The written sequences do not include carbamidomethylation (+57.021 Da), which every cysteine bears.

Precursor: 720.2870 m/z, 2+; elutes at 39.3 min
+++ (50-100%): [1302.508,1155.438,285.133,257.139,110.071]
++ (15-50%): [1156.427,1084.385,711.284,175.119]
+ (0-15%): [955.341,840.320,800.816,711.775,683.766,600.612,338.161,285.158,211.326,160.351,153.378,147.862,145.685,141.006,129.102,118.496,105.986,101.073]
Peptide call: HFAEDENFCDR
Probability: 99%
Theoretical neutral mass: 1438.5572 Da
Precursor error: +1.6 ppm
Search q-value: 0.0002
Residues whose order the peaks leave open: N7-D10
Peak annotations: 110.071: imm(H) | 175.119: y1 | 257.139: a2 | 285.133: b2 | 338.161: b3-H2O | 711.284: y5 | 711.775: parent-NH3(2+) | 840.320: y6 | 955.341: y7 | 1084.385: y8 | 1155.438: y9 | 1302.508: y10

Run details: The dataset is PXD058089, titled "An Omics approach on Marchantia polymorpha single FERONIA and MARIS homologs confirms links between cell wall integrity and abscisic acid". Biological source: Marchantia polymorpha. Sample details: run type: fraction series; material: thallus with rhizoids; pooled conditions: Tak-1, Tak-2, Mpfer-1, Mpmri-1; extract: strong cation exchange fractionation; fraction: SCX fraction 8. Digestion was done with trypsin. Acquired on Q Exactive Plus with HCD.